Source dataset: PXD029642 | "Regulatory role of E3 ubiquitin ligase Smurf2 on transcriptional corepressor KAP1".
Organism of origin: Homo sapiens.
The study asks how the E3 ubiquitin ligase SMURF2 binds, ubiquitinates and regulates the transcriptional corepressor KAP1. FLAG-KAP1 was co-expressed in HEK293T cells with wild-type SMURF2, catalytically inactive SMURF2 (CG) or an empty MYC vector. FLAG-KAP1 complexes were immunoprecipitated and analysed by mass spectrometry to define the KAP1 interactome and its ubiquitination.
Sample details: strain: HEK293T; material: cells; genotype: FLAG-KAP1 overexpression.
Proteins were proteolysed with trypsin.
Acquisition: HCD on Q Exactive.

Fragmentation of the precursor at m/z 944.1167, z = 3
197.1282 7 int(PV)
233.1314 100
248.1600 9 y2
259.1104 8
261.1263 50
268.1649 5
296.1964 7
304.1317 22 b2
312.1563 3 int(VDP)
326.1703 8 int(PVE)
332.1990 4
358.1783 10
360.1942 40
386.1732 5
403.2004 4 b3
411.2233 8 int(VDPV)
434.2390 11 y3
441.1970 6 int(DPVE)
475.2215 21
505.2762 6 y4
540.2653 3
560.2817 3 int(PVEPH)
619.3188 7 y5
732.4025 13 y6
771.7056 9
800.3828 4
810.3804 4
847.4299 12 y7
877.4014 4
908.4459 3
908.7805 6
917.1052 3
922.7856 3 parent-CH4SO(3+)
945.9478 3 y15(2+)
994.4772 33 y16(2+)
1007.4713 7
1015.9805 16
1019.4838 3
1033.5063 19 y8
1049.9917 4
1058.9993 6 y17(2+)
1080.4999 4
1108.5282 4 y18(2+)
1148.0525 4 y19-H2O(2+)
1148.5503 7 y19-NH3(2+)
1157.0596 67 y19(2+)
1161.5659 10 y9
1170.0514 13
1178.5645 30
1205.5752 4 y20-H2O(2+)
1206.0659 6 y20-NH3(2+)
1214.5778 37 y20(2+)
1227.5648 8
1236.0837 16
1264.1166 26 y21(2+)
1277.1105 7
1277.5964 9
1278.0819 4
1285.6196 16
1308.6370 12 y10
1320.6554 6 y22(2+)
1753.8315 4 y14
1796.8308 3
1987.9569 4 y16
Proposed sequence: [Carbamyl]-M[Oxidation]IVDPVEPHGEMKFQWDLNAWTK (less likely, 25%)